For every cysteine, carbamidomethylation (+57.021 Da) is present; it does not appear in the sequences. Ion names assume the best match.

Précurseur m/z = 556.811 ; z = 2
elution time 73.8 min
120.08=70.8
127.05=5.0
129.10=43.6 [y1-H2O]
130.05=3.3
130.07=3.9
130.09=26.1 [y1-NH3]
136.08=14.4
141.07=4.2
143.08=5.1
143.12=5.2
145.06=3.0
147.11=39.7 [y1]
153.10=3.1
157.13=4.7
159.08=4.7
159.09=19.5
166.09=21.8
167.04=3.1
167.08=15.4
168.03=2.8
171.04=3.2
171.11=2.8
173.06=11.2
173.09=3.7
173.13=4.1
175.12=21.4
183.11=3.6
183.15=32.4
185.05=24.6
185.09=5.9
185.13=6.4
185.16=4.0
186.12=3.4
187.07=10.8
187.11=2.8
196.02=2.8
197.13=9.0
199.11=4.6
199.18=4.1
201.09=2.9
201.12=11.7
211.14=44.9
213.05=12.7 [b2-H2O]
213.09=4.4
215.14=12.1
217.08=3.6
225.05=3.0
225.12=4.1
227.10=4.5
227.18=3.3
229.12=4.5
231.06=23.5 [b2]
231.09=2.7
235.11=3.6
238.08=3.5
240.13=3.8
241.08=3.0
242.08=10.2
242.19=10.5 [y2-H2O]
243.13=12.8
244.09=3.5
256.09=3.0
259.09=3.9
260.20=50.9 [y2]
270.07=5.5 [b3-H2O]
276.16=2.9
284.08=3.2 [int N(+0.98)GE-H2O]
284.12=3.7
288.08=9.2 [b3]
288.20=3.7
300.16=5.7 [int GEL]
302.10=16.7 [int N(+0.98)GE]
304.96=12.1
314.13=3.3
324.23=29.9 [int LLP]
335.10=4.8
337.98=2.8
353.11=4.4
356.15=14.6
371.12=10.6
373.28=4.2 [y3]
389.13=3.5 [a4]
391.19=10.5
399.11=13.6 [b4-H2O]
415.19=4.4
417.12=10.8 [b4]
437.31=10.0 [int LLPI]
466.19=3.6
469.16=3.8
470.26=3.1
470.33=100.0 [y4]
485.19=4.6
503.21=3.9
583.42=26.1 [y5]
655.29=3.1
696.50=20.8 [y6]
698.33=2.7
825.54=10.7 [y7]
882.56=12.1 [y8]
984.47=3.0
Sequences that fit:
1. DN(+0.98)GELLPILK | secure
Molecular formula: C50H85N11O17
Bond coverage: 8 of 9
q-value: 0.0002
Organism: Mus musculus
Neutral mass: 1111.607 Da
Residues whose order the peaks leave open: D1-N2

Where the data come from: Taxon: Mus musculus. Sample details: material: male germ cells; fraction: fraction 1. Proteins were cut into peptides with trypsin. Peptides were fragmented with HCD and the spectra were recorded on Q Exactive HF.